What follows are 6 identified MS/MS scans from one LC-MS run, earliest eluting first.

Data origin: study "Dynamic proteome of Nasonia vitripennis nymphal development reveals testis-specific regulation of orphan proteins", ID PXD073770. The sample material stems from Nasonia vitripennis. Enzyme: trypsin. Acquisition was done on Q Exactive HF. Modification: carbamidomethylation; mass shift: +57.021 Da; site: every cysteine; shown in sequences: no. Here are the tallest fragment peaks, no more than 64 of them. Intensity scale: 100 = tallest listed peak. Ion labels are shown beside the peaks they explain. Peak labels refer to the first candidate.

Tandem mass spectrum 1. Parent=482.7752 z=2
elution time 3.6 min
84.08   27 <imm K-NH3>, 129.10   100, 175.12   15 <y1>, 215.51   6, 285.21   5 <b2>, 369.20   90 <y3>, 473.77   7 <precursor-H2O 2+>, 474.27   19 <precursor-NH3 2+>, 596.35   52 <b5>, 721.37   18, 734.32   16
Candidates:
1. KRVPDHGR: 0.90

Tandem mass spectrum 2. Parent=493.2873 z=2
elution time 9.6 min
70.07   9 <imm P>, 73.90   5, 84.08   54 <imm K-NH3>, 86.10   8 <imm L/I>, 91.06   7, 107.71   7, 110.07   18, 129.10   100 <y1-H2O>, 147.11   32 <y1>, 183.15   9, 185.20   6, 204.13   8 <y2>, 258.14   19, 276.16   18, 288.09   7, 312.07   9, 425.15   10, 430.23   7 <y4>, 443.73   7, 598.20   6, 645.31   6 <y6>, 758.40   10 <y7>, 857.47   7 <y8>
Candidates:
1. KVISQPEGK: 0.99

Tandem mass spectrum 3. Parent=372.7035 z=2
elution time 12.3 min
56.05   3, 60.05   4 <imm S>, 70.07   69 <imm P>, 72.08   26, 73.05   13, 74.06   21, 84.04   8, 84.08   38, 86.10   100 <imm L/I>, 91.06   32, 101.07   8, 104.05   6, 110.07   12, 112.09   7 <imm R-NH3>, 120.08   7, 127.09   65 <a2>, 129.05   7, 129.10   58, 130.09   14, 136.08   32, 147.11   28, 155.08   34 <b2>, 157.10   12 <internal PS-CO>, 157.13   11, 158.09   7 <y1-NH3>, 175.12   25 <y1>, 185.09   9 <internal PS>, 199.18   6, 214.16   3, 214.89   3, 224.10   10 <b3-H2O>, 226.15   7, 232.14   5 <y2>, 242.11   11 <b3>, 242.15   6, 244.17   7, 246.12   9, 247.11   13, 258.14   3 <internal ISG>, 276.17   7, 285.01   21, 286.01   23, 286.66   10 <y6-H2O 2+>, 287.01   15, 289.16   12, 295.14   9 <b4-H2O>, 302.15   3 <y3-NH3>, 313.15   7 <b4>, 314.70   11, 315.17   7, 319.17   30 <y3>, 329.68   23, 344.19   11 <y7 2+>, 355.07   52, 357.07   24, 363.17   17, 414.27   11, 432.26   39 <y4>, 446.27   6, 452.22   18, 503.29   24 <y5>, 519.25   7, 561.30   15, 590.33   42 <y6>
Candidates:
1. GPSAISGR: 0.99

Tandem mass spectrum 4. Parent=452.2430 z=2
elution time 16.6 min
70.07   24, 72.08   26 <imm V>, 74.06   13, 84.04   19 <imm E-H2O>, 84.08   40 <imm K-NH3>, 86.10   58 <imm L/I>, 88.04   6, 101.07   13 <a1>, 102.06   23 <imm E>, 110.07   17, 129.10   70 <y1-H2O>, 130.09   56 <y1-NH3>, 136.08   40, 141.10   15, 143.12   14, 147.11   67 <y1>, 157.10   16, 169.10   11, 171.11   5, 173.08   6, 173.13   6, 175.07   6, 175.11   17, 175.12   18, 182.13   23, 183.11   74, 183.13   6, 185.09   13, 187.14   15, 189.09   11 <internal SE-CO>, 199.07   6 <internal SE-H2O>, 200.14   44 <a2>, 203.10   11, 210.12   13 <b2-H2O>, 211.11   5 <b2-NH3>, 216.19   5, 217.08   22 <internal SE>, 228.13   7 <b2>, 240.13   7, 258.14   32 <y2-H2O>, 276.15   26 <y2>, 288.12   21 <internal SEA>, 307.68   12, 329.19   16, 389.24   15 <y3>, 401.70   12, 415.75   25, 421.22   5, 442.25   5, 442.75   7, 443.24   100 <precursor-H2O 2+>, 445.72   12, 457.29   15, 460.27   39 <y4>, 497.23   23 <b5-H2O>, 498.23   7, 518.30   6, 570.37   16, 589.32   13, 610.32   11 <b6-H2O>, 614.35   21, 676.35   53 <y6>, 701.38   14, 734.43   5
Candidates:
1. QVSEAIEK: 0.99

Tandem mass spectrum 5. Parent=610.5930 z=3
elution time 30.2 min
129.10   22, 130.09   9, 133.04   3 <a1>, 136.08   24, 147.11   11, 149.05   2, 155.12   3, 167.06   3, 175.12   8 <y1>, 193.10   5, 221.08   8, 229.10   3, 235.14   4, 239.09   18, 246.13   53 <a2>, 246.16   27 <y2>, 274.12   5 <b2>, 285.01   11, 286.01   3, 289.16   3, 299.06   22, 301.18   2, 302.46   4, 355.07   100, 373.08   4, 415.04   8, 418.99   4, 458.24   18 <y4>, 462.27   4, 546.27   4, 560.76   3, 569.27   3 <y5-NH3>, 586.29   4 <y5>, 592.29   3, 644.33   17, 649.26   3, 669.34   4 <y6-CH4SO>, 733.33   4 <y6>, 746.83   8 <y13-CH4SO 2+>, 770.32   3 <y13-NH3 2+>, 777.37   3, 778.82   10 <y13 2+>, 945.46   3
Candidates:
1. CISCDKDAFM(+15.99)QPDAR: 0.90

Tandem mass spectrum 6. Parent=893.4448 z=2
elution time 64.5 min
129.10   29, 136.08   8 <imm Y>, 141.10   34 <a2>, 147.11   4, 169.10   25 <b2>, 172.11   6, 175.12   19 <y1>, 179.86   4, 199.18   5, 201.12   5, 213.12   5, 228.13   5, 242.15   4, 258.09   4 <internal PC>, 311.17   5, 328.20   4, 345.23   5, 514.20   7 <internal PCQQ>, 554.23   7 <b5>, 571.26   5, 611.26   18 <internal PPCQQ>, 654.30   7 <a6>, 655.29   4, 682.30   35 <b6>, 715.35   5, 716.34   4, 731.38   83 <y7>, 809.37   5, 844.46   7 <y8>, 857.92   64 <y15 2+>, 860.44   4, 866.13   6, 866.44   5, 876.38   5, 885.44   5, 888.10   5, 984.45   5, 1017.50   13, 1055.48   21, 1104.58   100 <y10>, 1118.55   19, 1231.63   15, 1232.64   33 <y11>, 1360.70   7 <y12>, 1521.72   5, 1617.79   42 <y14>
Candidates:
1. APPCQQPYLPPFASGR: 0.99